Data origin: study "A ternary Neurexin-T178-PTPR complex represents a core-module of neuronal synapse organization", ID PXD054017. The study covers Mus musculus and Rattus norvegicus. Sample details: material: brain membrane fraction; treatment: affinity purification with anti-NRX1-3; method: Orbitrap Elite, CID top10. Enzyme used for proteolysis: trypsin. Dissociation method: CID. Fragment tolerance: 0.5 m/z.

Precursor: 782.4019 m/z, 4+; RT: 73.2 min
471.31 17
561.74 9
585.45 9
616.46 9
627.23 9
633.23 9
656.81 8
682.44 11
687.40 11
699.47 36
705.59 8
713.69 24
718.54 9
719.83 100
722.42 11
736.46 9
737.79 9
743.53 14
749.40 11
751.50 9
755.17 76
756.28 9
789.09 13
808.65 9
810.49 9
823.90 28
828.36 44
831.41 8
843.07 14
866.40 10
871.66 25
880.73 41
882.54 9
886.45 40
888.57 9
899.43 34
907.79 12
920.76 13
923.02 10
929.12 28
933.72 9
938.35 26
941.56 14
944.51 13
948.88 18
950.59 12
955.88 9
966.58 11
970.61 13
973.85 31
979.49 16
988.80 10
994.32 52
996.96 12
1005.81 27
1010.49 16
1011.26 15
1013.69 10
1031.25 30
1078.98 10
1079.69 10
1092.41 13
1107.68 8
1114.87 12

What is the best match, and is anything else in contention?
1. LFQGQLSGLYYDGLKVLNM[+15.9949]AAENNPNIK	99%

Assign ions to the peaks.
y4+ 471.31 | y5+ 585.45 | b6+ 687.40 | y6+ 699.47 | y7+ 828.36 | b8+ 831.41 | y16++ 871.66 | y8+ 899.43 | y17++ 929.12 | b9+ 944.51 | y9+ 970.61 | b18++ 1005.81 | y18++ 1010.49 | b19++ 1078.98 | b10+ 1107.68 | b20++ 1114.87

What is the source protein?
Neurexin-3 (Nrxn3, Q6P9K9, Mus musculus), residues 1258 to 1285 (shared; other genes: 3).

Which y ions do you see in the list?
y4, y5, y6, y7, y8, y9, y16, y17 and y18.

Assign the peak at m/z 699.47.
Identity of m/z 699.47: y6+ - the last 6 residues (NNPNIK), charge 1+.